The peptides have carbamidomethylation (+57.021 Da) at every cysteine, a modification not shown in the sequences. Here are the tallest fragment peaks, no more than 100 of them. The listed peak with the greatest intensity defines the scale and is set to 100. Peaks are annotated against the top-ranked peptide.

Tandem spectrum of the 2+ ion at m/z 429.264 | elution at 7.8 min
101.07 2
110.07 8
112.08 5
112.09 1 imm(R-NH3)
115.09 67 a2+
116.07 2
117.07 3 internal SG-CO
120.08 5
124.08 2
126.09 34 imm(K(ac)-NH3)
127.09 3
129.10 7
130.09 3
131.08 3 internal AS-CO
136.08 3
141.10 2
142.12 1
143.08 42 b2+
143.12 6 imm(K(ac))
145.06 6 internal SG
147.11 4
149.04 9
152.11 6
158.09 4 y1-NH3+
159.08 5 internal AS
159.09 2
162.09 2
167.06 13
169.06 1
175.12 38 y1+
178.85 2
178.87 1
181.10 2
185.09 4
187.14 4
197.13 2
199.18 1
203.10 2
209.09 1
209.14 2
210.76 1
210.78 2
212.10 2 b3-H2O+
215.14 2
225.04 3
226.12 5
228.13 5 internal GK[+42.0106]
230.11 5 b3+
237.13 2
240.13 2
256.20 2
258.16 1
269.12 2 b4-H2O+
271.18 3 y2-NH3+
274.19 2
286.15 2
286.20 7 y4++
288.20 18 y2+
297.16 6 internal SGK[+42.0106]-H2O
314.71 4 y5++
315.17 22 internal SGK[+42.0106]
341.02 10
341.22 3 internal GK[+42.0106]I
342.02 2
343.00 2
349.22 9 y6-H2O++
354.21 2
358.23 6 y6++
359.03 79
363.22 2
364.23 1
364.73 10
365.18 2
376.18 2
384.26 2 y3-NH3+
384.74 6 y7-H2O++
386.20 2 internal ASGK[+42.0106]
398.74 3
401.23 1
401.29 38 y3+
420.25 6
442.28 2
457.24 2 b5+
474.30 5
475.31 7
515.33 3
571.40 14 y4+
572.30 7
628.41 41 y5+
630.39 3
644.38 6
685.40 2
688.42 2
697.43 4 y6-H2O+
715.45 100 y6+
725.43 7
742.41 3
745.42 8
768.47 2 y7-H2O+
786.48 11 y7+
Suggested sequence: AASGK[+42.0106]ILR [near certain]
Chemical formula: C37H68N12O11 | Theoretical neutral mass: 856.5131 Da | Matched intensity: 63% | Protein match: 4-coumarate:CoA ligase (4CL-2, Q9K3W1) | Position in protein: 508-515

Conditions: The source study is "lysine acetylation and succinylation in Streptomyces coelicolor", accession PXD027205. organism=Streptomyces coelicolor. The study maps lysine acetylation and succinylation in Streptomyces coelicolor and tests how deleting the sirtuin-type deacylases CobB1 and CobB2 changes them. Wild type was profiled for the acetylome, and wild type, ∆SccobB1 and ∆SccobB2 were quantified in three biological replicates after antibody enrichment of acetylated or succinylated peptides. Experimental condition: strain: M145; material: mycelium cells; medium: TSB with 50 mM glucose; time: log phase, 2 days. Digestion: trypsin. Instrument used: Q Exactive HF-X. Fragmentation used: HCD.